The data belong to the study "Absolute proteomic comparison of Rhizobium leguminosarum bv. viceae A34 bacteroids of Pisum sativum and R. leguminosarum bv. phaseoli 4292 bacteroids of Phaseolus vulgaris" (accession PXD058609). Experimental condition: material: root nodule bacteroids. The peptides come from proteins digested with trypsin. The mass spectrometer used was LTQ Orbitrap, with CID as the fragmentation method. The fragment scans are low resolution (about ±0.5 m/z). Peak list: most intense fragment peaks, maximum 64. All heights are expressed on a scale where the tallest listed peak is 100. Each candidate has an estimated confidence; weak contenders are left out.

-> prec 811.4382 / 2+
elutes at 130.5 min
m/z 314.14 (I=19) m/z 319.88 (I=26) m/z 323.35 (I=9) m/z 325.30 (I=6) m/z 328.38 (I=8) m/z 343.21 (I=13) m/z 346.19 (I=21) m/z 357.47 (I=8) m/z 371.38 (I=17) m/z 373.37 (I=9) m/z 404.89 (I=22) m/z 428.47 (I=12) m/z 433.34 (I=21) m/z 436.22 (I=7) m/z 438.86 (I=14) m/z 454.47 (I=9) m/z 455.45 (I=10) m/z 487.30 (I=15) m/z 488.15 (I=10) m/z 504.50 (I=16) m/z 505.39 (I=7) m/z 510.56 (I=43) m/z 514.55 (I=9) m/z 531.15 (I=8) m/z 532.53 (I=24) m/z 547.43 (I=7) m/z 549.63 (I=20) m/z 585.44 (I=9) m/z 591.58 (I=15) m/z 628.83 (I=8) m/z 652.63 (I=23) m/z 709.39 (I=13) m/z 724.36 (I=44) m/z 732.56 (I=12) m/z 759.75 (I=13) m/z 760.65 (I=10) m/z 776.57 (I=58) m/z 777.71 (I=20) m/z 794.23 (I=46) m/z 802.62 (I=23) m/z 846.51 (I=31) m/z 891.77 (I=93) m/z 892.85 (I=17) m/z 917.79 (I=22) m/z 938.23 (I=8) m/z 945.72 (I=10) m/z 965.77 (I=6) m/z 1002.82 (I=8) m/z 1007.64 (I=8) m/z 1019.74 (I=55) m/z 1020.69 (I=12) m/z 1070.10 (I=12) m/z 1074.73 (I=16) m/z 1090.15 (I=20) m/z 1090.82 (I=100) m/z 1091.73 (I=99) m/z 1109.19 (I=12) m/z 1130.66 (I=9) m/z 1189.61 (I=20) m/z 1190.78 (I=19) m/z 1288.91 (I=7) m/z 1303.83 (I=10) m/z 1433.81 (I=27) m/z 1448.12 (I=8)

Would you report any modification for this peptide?
The answer is no.

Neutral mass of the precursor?
1620.862 Da = 2 × (m/z − 1.00728).

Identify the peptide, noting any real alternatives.
MGMLVAKDNLGFGLR [almost certain, 99%]

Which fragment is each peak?
328.38 is y(3)-NH3; 433.34 is b(4); 504.50 is a(5); 510.56 is y(9)^2+; 514.55 is b(5)-H2O; 532.53 is b(5); 549.63 is y(5); 585.44 is b(6)-H2O; 724.36 is b(14)^2+; 776.57 is y(7); 777.71 is y(7) 13C; 802.62 is precursor-H2O^2+; 846.51 is b(8); 891.77 is y(8); 892.85 is y(8) 13C; 1002.82 is y(9)-NH3; 1019.74 is y(9); 1020.69 is y(9) 13C; 1090.82 is y(10); 1130.66 is b(11); 1189.61 is y(11); 1433.81 is y(13)

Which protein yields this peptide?
Glutathione-dependent peroxiredoxin (GGE66_006469, A0A7W9ZZ10, Rhizobium leguminosarum), residues 116 to 130.

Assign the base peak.
The ion y(10) accounts for m/z 1090.82: the last 10 residues (AKDNLGFGLR), charge 1+.

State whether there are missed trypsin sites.
1, on the C-terminal side of K7.

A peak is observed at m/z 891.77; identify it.
The peak at m/z 891.77 comes from y(8), that is, the last 8 residues (DNLGFGLR), charge 1+.